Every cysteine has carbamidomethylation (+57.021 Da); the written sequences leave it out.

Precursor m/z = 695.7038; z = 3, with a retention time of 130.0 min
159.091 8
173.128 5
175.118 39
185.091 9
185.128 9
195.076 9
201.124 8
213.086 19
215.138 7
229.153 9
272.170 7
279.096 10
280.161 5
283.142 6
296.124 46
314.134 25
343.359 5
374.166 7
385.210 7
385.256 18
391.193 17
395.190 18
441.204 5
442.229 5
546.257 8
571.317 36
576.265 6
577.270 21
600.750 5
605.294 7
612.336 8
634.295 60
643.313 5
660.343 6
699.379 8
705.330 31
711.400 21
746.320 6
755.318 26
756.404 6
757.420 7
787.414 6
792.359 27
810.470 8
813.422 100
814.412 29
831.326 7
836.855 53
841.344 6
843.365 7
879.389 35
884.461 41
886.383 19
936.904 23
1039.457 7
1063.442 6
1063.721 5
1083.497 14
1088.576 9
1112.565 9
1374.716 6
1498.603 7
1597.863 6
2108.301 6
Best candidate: LAAEVGAVVYDLAGGQGERPL (99%)
Mods: none; Elemental formula: C92H149N25O30; Bonds covered: 14 of 20; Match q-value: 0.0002; Source protein: Phosphoacetylglucosamine mutase (MEDL_64208, A0A8S3VCR9); Species: Mytilus edulis; Residues the ladder does not order: L1-A2, A3-E4, V5-A7, G17-E18, P20-L21
Peak identities: [(229.153, "y2"), (385.256, "y3"), (571.317, "y5"), (699.379, "y6"), (756.404, "y7"), (813.422, "y8"), (884.461, "y9"), (1112.565, "y11"), (1374.716, "y13"), (185.128, "b2"), (385.210, "b4"), (612.336, "b7"), (711.400, "b8"), (810.470, "b9"), (1088.576, "b11")]

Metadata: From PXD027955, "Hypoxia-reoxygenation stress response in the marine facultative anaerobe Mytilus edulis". The sample originates from Mytilus edulis. Conditions of this sample: material: digestive gland mitochondria; extract: phosphoprotein enrichment; treatment: hypoxia-reoxygenation (10 min anoxia, 15 min reoxygenation). The proteins had been digested by trypsin. MS instrument: Q Exactive.